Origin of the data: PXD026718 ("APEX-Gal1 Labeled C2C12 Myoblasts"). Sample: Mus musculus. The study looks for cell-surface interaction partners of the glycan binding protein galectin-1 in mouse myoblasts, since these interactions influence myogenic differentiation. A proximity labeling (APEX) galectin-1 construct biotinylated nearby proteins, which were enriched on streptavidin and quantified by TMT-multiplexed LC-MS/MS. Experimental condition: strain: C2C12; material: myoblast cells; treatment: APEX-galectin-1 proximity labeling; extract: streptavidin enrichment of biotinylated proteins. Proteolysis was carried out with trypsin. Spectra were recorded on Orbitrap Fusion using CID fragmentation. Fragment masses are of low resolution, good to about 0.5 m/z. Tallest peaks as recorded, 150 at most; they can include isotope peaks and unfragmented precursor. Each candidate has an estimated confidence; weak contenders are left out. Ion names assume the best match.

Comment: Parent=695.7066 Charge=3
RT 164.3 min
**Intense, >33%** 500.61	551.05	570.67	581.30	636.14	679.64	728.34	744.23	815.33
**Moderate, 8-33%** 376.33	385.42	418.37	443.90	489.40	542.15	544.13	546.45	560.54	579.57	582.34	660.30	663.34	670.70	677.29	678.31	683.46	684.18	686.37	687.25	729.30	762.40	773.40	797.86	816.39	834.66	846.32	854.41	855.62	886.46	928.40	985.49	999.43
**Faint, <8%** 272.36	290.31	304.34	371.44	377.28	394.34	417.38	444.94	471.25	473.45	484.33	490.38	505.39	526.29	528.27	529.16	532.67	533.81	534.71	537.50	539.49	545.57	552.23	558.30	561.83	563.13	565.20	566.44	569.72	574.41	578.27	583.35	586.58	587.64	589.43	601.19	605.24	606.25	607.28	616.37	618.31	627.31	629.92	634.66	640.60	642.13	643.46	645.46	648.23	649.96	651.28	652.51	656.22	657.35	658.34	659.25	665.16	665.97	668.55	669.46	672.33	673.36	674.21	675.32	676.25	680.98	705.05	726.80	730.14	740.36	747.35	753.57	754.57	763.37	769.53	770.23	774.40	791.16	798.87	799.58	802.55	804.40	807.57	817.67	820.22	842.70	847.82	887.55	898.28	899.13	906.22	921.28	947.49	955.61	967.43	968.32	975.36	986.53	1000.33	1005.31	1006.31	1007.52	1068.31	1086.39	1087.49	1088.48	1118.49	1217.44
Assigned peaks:
ion	m/z
b9-H2O^2+	570.67
b10^2+	636.14
b11^2+	679.64
b12-H2O^2+	744.23
b8^2+	551.05
y5	728.34
y4	581.30
y6	815.33
b13^2+	834.66
b9^2+	579.57
y6 M+1	816.39
y8	985.49
y9^2+	544.13
b6	886.46
y5 M+1	729.30
y4 M+1	582.34
y7	928.40
b6^2+	443.90
b5	773.40
y8 M+1	986.53
b5 M+1	774.40
b6 M+1	887.55
Putative peptide: [TMT6plex]-VTDVELITGLSFYQDR
Certainty: almost certain, 99%
Could also be: none found
Elemental formula: C91[13C]4H150N21[15N]O30 | Calculated monoisotopic mass: 2084.0993 Da | Precursor error: -0.6 ppm | Bond coverage: 9 of 15 | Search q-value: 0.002 | Stretches of unproven order: V1-E5, Q14-R16